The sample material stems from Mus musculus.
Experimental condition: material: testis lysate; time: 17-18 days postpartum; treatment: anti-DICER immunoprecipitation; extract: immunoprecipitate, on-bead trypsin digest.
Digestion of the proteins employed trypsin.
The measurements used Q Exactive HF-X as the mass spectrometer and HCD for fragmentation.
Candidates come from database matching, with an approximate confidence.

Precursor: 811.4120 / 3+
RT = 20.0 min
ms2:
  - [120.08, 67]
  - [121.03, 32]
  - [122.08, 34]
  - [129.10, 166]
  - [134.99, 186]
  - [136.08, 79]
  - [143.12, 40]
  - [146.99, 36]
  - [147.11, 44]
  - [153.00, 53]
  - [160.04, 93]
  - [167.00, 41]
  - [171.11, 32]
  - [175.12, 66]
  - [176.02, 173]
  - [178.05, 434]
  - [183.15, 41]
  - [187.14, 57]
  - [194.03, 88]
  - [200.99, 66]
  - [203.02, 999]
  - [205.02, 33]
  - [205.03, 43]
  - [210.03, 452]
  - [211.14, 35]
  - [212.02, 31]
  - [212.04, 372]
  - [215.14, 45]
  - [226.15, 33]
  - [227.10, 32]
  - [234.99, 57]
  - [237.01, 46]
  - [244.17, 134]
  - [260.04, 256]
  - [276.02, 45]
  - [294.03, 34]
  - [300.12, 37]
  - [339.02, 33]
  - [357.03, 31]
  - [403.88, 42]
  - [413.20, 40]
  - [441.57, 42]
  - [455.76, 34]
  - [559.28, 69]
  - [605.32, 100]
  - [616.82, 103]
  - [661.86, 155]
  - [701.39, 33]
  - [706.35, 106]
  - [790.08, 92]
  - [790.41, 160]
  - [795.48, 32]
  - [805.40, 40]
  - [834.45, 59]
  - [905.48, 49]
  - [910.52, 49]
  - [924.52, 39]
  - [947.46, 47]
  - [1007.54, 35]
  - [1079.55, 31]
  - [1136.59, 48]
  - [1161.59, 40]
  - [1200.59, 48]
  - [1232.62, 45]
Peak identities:
- 120.08: imm(F)
- 175.12: y_1
- 559.28: y_5
- 616.82: y_11++
- 706.35: y_6
- 790.08: p-CH4SO+++
- 790.41: p-CH4SO+++ iso1
- 795.48: b_7
- 805.40: p-H2O+++
- 834.45: y_7
- 905.48: y_8
- 924.52: b_8
- 1136.59: b_10-CH4SO
- 1200.59: b_10
- 1232.62: y_11
Top candidate: SPVRELLEM[+15.9949]EPETAKFSPAER
Estimated confidence: 90%
PTMs: oxidation on M9
Chemical formula: C105H170N28O36S
Precursor mass error: +3.6 ppm
Matched intensity: 17%
Protein: Endoribonuclease Dicer (Dicer1, Q8R418)
Species: Mus musculus
Precursor neutral mass: 2431.214 Da